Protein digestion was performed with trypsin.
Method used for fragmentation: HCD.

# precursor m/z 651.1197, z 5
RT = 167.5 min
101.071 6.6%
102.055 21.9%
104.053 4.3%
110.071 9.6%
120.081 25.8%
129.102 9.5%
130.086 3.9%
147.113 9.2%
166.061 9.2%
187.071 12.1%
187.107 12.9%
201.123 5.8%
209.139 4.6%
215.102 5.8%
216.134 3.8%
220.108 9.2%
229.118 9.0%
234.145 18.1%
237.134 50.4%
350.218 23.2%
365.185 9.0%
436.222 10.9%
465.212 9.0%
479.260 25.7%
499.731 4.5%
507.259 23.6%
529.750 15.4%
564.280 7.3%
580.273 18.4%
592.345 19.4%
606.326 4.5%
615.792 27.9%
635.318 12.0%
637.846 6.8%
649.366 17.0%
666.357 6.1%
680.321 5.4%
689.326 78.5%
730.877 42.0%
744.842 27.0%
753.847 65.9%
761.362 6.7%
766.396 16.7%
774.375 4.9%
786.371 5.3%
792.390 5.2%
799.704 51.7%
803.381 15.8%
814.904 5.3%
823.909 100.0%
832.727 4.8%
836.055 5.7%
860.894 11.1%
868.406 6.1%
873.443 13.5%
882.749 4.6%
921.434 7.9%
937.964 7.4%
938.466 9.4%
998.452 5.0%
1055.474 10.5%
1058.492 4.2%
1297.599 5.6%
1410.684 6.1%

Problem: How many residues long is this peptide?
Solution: The peptide is 31 residues long.

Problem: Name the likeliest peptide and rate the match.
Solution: VHIEIGPDGRVTGEADVEFATHEDAVAAMSK
Probability correct: 98%

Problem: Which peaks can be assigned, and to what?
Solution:
- 102.055: immonium E
- 104.053: immonium M
- 110.071: immonium H
- 120.081: immonium F
- 129.102: y1-H2O
- 130.086: y1-NH3
- 147.113: y1
- 187.071: internal GE
- 187.107: internal DV-CO
- 201.123: internal VT
- 209.139: a2
- 215.102: internal DV
- 216.134: y2-H2O
- 229.118: internal VE
- 234.145: y2
- 237.134: b2
- 350.218: b3
- 365.185: y3
- 436.222: y4
- 479.260: b4
- 507.259: y5
- 529.750: y10++
- 580.273: y11++
- 592.345: b5
- 606.326: y6
- 615.792: y12++
- 637.846: b12++
- 649.366: b6
- 666.357: b13++
- 680.321: y13-H2O++
- 689.326: y13++
- 730.877: b14++
- 744.842: y14-H2O++
- 753.847: y14++
- 766.396: b15++
- 774.375: y8-H2O
- 792.390: y8
- 803.381: y15++
- 814.904: b16-H2O++
- 823.909: b16++
- 836.055: y24+++
- 860.894: y16++
- 868.406: y25+++
- 873.443: b17++
- 882.749: b25+++
- 921.434: y9
- 937.964: b18++
- 938.466: b18++ M+1
- 1058.492: y10

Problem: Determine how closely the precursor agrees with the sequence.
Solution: From the calculated m/z, 651.1186, an error of +1.7 ppm follows.

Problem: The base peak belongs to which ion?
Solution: The ion b16++ gives the peak at m/z 823.909; it corresponds to the first 16 residues (VHIEIGPDGRVTGEAD), charge 2+.

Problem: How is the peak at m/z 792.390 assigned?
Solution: The signal at m/z 792.390 corresponds to y8, namely the last 8 residues (DAVAAMSK), charge 1+.